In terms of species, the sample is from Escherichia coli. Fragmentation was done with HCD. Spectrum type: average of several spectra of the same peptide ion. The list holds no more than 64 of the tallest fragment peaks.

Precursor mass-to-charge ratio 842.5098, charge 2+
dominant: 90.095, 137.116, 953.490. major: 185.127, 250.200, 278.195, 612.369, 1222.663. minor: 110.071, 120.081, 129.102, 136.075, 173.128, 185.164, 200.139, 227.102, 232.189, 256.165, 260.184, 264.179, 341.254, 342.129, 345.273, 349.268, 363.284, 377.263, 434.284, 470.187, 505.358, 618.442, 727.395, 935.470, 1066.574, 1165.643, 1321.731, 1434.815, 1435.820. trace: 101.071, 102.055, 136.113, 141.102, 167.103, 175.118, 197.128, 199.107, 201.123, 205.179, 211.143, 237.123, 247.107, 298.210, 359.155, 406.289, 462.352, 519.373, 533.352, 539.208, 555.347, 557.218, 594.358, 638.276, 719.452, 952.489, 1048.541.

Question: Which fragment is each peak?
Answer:
| m/z | ion |
|---|---|
| 185.127 | y1+ |
| 298.210 | y2+ |
| 612.369 | y5+ |
| 727.395 | y6+ |
| 953.490 | y8+ |
| 1066.574 | y9+ |
| 1165.643 | y10+ |
| 1222.663 | y11+ |
| 1321.731 | y12+ |
| 1434.815 | y13+ |
| 250.200 | b2+ |
| 363.284 | b3+ |
| 462.352 | b4+ |
| 519.373 | b5+ |
| 618.442 | b6+ |
| 594.358 | y5-H2O+ |
| 232.189 | b2-H2O+ |
| 345.273 | b3-H2O+ |
| 199.107 | PE-CO internal |
| 211.143 | IP internal |
| 227.102 | PE internal |
| 256.165 | VGV internal |
| 342.129 | PED internal |
| 349.268 | K[+8.0142]LV internal |
| 406.289 | K[+8.0142]LVG internal |
| 470.187 | PEDQ internal |
| 557.218 | PEDQS internal |
| 101.071 | immonium Q |
| 102.055 | immonium E |
| 1435.820 | y13+ M+1 |

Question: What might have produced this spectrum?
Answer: IK[+8.0142]LVGVIPEDQSVLR[+10.0083]
Match confidence: 99%

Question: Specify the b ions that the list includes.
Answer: b2, b3, b4, b5 and b6.

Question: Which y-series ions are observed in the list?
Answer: y1, y2, y5, y6, y8, y9, y10, y11, y12 and y13.